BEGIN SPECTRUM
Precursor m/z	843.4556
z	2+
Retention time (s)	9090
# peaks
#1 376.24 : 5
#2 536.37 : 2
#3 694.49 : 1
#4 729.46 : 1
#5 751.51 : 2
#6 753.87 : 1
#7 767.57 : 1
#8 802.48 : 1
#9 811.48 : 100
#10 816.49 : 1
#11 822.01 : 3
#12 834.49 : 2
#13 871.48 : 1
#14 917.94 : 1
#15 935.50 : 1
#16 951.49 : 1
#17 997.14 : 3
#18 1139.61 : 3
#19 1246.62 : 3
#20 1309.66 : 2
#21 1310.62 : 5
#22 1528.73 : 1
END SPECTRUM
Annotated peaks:
| m/z | ion |
|---|---|
| 376.24 | y1 +K[+229.1629] |
| 751.51 | y4 +FLD |
| 1139.61 | y8 |
| 935.50 | b7 |
| 1310.62 | b10 +FLD |
Proposed peptide: [+229.1629]-M[+15.9949]GIGMAEFLDK[+229.1629]
Confidence in the match: fairly confident
Calculated mass: 1684.8934 Da
Precursor error: +1.9 ppm
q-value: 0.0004
Source protein: Squalene synthase (FDFT1, P37268)
Taxon: Homo sapiens
Residues the ladder does not order: M1-I3, G4-E7, F8-D10

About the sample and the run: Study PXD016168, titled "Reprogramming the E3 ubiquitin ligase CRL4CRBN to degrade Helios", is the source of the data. Sample species: Homo sapiens. Experimental condition: run type: fraction series; strain: Jurkat; material: cells; health: T-cell acute lymphoblastic leukemia cell line; time: 4 hours; tmt channels: vehicle (DMSO) x3, ALV1 1 µM, ALV2 1 µM; fraction: 2. The proteins underwent trypsin digestion. Spectra were acquired by CID fragmentation; the instrument was Orbitrap Fusion Lumos. Expect fragment mass errors of up to 0.5 m/z.